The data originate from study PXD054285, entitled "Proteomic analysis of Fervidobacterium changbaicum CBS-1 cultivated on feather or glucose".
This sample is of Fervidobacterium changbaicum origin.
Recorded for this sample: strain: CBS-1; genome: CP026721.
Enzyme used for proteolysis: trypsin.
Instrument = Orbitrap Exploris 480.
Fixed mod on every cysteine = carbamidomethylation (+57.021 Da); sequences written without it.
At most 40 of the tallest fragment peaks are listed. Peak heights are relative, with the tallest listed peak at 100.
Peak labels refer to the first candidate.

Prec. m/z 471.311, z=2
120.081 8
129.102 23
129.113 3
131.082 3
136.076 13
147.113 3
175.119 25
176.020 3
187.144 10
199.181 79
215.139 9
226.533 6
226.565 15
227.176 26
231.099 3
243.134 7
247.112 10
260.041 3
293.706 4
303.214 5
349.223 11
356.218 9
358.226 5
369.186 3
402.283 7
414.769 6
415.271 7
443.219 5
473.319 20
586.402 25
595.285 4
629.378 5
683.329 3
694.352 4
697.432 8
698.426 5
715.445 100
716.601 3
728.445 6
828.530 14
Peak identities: 175.119 y1 | 303.214 y2 | 402.283 y3 | 473.319 y4 | 586.402 y5 | 293.706 y5^2 | 715.445 y6 | 358.226 y6^2 | 828.530 y7 | 414.769 y7^2 | 227.176 b2 | 356.218 b3 | 697.432 y6-18 | 698.426 y6-17 | 349.223 y6-18^2 | 199.181 a2 | 215.139 internal IE-28 | 243.134 internal IE | 129.113 imm. R | 415.271 y7^2 isotope
Putative peptide: LIELAVKR [0.99]
Mods: none; Chemical formula: C43H80N12O11; Calculated mass: 940.6070 Da; Matched intensity: 74%; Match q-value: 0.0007; From protein: Large ribosomal subunit protein uL13 (rplM, A0ABX5QTZ7); Protein positions: 104-111; Species: Fervidobacterium changbaicum; Neutral mass: 940.607 Da